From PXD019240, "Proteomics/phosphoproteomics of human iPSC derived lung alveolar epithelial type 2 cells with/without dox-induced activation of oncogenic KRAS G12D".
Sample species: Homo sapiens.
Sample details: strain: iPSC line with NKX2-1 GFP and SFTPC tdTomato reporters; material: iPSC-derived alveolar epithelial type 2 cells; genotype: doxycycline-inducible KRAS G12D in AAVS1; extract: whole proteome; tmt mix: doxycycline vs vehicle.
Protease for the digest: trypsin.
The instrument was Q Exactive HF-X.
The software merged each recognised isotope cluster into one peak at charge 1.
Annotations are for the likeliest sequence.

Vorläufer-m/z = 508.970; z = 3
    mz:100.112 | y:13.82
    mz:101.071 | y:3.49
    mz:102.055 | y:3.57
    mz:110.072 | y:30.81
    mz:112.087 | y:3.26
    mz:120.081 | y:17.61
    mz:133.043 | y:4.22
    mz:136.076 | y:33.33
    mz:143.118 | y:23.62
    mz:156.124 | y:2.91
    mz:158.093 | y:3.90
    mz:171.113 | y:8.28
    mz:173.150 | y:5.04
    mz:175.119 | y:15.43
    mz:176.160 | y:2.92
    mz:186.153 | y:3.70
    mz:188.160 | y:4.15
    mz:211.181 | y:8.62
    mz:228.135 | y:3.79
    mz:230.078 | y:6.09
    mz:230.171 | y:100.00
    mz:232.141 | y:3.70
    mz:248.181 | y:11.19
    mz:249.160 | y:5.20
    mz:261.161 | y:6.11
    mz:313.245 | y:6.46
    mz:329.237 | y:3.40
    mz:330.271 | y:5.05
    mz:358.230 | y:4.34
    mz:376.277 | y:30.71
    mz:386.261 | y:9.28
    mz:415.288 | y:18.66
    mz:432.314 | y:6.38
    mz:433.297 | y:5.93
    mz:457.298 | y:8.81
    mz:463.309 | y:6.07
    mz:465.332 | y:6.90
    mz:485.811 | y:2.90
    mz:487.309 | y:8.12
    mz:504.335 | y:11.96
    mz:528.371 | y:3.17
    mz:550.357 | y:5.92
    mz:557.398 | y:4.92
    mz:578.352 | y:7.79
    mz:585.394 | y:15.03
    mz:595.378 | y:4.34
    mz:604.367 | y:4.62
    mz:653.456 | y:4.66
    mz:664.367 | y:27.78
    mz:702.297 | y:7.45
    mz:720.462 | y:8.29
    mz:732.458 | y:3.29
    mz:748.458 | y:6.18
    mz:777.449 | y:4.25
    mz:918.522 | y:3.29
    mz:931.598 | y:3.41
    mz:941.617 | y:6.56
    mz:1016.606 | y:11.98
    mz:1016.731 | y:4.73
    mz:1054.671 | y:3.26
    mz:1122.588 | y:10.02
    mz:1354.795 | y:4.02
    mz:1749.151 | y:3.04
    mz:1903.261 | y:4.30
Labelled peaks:
| m/z | ion |
|---|---|
| 376.277 | y1 |
| 504.335 | y2 |
| 664.367 | y3 |
| 777.449 | y4 |
| 1354.795 | y7 |
| 171.113 | b2 |
| 228.135 | b3 |
| 585.394 | b4 |
| 748.458 | b5 |
| 487.309 | y2-NH3 |
| 143.118 | a2 |
| 557.398 | a4 |
| 720.462 | a5 |
| 528.371 | int LGK[TMT6plex] |
| 578.352 | int GK[TMT6plex]Y |
| 101.071 | imm(Q) |
| 133.043 | imm(C(cam)) |
| 136.076 | imm(Y) |
| 230.171 | whole tag |
Proposed sequence: GLGK[TMT6plex]YIC[Carbamidomethyl]QK[TMT6plex] [near certain]
Mods: a TMT 6/10/11-plex tag on K4, carbamidomethylation on C7 and a TMT 6/10/11-plex tag on K9
Intensity explained: 50%
Bond coverage: 7 of 8
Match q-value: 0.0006
Measured neutral mass: 1523.888 Da